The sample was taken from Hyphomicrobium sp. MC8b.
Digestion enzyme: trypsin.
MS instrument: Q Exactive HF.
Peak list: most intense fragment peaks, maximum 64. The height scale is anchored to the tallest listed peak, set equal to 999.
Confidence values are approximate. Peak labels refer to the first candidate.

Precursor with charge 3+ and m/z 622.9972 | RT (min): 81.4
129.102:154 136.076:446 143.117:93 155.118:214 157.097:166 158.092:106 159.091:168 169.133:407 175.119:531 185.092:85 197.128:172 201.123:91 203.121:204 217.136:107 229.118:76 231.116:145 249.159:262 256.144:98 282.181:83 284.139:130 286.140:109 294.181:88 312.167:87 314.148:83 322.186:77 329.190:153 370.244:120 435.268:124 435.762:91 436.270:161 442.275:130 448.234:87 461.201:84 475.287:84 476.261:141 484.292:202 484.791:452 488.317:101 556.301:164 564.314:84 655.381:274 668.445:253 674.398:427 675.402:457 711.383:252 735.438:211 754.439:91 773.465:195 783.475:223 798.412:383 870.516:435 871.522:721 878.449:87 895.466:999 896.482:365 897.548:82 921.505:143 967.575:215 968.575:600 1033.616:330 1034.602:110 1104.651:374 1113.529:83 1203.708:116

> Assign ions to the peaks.
175.119 y_1 | 322.186 y_2 | 435.268 y_3 | 564.314 y_4 | 711.383 y_5 | 798.412 y_6 | 895.466 y_7 | 448.234 y_7(2+) | 1113.529 y_9 | 286.140 b_3 | 556.301 b_6 | 655.381 b_7 | 754.439 b_8 | 158.092 y_1-NH3 | 878.449 y_7-NH3 | 370.244 internal-GIKA | 461.201 internal-PSFE

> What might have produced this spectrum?
DGIKAAVVSMPSFELFR
Match confidence: 99%

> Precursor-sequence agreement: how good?
The calculated m/z comes out at 622.9976, for an error of -0.6 ppm.